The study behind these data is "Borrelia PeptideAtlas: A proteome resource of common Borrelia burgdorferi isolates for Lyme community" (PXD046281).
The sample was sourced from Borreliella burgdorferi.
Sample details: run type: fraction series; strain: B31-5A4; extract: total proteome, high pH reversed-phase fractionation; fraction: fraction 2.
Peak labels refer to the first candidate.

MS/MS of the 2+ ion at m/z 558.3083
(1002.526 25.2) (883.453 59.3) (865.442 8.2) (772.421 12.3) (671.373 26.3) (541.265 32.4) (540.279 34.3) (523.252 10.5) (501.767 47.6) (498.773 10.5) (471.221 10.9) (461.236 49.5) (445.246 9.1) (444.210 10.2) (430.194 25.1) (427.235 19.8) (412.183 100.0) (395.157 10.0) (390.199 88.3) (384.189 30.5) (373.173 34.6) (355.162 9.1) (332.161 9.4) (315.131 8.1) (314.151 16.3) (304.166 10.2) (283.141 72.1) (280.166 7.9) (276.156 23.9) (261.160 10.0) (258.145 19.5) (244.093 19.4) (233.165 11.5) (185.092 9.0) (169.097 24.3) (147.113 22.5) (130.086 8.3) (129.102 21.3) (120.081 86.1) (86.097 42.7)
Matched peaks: -
Match: none found
Precursor neutral mass: 1114.602 Da